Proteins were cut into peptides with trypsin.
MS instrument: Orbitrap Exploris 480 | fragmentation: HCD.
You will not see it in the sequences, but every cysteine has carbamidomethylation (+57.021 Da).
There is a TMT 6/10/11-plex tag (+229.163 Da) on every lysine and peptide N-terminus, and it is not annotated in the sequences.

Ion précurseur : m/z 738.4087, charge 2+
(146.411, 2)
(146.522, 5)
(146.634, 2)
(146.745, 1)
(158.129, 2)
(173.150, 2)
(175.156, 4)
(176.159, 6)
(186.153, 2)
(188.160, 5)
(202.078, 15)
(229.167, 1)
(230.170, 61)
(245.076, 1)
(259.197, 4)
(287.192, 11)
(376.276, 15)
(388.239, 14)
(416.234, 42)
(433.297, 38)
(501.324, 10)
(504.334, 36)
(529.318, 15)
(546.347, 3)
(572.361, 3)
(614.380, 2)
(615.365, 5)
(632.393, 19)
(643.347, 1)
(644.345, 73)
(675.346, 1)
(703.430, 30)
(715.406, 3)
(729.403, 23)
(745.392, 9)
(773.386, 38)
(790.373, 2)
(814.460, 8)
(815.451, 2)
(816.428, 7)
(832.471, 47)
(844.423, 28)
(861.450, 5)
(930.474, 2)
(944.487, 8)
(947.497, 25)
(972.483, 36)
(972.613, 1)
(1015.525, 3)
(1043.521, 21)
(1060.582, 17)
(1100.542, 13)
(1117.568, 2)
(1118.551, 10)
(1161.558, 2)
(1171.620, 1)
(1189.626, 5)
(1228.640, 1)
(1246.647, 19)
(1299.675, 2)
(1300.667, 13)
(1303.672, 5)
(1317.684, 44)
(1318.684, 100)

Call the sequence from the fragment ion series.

With a charge of 2+, the precursor at m/z 738.4087 amounts to 1474.803 Da as a neutral molecule.

From a start of water plus a proton (19.018), the y ions read from the C-terminal end:
y1 376.276: +357.258 = K(+229.16)
y2 433.297: +57.021 = G
y3 504.334: +71.037 = A
y4 632.393: +128.059 = Q
y5 703.430: +71.037 = A
y6 832.471: +129.041 = E
y7 947.497: +115.026 = D
y8 1060.582: +113.085 = L/I
y9 1189.626: +129.044 = E
Remainder from the last y ion to MH+: 286.18 = G with the terminal +229.16

Beginning at a proton (1.007), read the b ions from the N-terminus:
b1 287.192: +286.185 = G with the terminal +229.16
b2 416.234: +129.042 = E
b3 529.318: +113.084 = L/I
b4 644.345: +115.027 = D
b5 773.386: +129.041 = E
b6 844.423: +71.037 = A
b7 972.483: +128.060 = Q
b8 1043.521: +71.038 = A
b9 1100.542: +57.021 = G
MH+ minus water minus the last b ion: 357.26 = K(+229.16)

The spectrum matches GEIDEAQAGK, whose calculated mass is 1474.803 Da. The ladders do not distinguish L from I.

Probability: 0.99
Matched peaks: 376.28 [y1], 433.30 [y2], 504.33 [y3], 632.39 [y4], 703.43 [y5], 832.47 [y6], 947.50 [y7], 1060.58 [y8], 1189.63 [y9], 287.19 [b1], 416.23 [b2], 529.32 [b3], 644.35 [b4], 773.39 [b5], 844.42 [b6], 972.48 [b7], 1043.52 [b8], 1100.54 [b9], 614.38 [y4-H2O], 615.37 [y4-NH3], 814.46 [y6-H2O], 815.45 [y6-NH3], 930.47 [y7-NH3], 1171.62 [y9-H2O], 259.20 [a1], 388.24 [a2], 501.32 [a3], 745.39 [a5], 816.43 [a6], 944.49 [a7], 1015.53 [a8], 729.40 [p-H2O++], 245.08 [internal DE], 230.17 [whole tag]